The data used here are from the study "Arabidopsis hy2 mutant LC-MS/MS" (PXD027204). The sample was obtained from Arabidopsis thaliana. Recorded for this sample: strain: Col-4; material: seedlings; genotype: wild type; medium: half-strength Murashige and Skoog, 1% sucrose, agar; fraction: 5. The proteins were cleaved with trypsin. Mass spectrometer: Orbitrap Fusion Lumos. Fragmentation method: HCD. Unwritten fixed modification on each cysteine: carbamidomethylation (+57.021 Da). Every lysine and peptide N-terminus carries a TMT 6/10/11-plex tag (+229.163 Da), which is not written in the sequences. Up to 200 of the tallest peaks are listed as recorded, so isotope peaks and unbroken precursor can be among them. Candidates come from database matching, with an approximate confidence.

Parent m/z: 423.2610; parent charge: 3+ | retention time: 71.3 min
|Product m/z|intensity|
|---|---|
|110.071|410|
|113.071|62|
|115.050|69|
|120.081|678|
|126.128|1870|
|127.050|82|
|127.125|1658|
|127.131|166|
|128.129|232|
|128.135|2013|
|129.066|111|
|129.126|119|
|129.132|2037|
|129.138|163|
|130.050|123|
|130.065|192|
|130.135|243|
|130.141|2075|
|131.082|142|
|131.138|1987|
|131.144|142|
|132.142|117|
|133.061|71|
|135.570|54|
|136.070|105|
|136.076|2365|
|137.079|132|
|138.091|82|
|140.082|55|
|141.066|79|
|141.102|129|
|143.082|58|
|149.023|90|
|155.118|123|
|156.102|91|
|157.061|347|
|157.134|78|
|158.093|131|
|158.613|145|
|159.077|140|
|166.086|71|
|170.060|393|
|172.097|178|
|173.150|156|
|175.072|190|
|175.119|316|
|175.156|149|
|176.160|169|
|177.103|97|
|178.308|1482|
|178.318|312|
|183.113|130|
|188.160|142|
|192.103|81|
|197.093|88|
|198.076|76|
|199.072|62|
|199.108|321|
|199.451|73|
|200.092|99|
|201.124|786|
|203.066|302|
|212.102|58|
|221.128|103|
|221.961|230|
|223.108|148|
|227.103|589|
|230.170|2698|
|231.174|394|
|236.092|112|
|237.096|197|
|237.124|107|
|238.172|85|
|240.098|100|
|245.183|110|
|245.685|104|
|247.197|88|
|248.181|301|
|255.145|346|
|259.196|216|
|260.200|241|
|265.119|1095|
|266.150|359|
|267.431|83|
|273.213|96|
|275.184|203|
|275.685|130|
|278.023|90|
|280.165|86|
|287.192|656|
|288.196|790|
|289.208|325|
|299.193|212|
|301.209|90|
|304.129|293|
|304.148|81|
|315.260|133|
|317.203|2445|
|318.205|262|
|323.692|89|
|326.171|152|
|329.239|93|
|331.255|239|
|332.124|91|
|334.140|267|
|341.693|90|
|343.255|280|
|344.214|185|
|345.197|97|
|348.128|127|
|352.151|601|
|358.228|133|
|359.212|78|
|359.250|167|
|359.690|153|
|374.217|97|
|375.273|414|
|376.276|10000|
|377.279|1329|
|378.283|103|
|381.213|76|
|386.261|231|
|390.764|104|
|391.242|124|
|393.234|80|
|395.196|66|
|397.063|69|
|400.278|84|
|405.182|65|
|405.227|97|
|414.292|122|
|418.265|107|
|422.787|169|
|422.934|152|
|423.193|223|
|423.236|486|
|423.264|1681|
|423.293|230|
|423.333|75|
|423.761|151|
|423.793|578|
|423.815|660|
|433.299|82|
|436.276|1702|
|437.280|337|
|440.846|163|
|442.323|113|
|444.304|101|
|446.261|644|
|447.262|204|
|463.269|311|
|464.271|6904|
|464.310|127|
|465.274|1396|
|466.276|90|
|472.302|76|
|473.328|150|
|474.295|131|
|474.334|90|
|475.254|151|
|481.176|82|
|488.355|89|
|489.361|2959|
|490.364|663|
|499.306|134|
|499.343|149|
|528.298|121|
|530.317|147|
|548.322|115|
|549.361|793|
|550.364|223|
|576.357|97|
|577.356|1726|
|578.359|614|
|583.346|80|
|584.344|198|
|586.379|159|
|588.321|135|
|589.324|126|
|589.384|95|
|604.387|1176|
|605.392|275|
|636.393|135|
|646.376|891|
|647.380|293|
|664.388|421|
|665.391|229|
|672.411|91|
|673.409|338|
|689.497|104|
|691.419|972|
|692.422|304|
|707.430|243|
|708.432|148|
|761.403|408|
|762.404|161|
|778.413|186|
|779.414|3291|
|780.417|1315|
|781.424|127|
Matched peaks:
* 120.081 = imm. F
* 126.128 = reporter
* 127.125 = reporter
* 127.131 = reporter
* 128.129 = reporter
* 128.135 = reporter
* 129.126 = reporter
* 129.132 = reporter
* 129.138 = reporter
* 130.135 = reporter
* 130.141 = reporter
* 131.138 = reporter
* 131.144 = reporter
* 132.142 = reporter 13C
* 175.072 = int. SD-CO
* 183.113 = int. IS-H2O
* 201.124 = int. IS
* 203.066 = int. SD
* 230.170 = whole tag
* 231.174 = whole tag 13C
* 245.183 = y2(2+)
* 289.208 = a1
* 317.203 = b1
* 318.205 = b1 13C
* 359.250 = y1-NH3
* 376.276 = y1
* 377.279 = y1 13C
* 378.283 = y1 13C2
* 423.264 = parent(3+)
* 436.276 = a2
* 437.280 = a2 13C
* 446.261 = b2-H2O
* 447.262 = b2-H2O 13C
* 464.271 = b2
* 465.274 = b2 13C
* 466.276 = b2 13C2
* 489.361 = y2
* 490.364 = y2 13C
* 549.361 = a3
* 550.364 = a3 13C
* 577.356 = b3
* 578.359 = b3 13C
* 586.379 = y3-H2O
* 604.387 = y3
* 605.392 = y3 13C
* 636.393 = a4
* 646.376 = b4-H2O
* 647.380 = b4-H2O 13C
* 664.388 = b4
* 665.391 = b4 13C
* 673.409 = y4-H2O
* 691.419 = y4
* 692.422 = y4 13C
* 761.403 = b5-H2O
* 762.404 = b5-H2O 13C
* 779.414 = b5
* 780.417 = b5 13C
* 781.424 = b5 13C2
Match: SFISDIK
Est. probability: 98%
Alternative assignments: none
Mods: only the fixed ones
Precursor mass error: +1.8 ppm
Cleavages seen: 6 of 6
Measured neutral mass: 1266.761 Da
Order taken from the database: none